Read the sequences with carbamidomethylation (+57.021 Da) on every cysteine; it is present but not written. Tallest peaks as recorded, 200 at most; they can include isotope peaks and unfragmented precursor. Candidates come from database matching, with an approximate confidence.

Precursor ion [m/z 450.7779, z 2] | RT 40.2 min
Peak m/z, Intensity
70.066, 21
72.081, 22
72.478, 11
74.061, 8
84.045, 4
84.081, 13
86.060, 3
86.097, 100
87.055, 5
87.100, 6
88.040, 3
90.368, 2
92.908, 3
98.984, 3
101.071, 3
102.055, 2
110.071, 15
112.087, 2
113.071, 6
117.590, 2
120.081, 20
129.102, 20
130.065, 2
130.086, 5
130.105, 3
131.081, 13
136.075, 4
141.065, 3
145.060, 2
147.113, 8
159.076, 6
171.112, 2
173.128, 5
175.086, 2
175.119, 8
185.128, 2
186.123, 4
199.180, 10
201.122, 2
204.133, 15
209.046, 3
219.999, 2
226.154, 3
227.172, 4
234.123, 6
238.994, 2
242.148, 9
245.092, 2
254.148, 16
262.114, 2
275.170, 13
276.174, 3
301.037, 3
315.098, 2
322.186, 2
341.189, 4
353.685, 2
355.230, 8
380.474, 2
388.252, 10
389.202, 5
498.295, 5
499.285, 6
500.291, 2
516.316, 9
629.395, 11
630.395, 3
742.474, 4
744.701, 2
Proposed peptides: {"GTLLQIAGK": 0.99}
PTMs: none; Calculated mass: 899.5440 Da; Precursor mass error: -3.1 ppm; Backbone bonds with an ion: 7 of 8; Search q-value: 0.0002; Protein: IPT/TIG domain-containing protein (NITMOv2_2480, A0A0K2GD69); Protein positions: 121-129; Order taken from the database: G1-T2
Ion assignments: 74.061: Imm-T | 84.045: Imm-Q-NH3 | 84.081: Imm-K-NH3 | 86.097: Imm-L/I | 87.100: Imm-L/I iso1 | 101.071: Imm-Q | 129.102: y(1)-H2O | 130.086: y(1)-NH3 | 130.105: y(1)-H2O iso1 | 131.081: a(2) | 141.065: b(2)-H2O | 147.113: y(1) | 159.076: b(2) | 185.128: IA internal | 186.123: y(2)-H2O | 199.180: LL-CO internal | 204.133: y(2) | 227.172: LL internal | 242.148: LQ internal | 254.148: b(3)-H2O | 275.170: y(3) | 276.174: y(3) iso1 | 355.230: LLQ internal | 388.252: y(4) | 499.285: y(5)-NH3 | 500.291: y(5)-NH3 iso1 | 516.316: y(5) | 629.395: y(6) | 630.395: y(6) iso1 | 742.474: y(7)

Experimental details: Sample organism: Nitrospira moscoviensis. Experimental condition: run type: fraction series; strain: M-1; genome: NZ_CP011801.1; material: cells; medium: NOB mineral salts medium with nitrite; setting: membrane bioreactor, steady state; extract: soluble protein fraction, high pH reversed-phase fractionated; fraction: high pH fraction 6. Digest: trypsin. These spectra were measured on Q Exactive.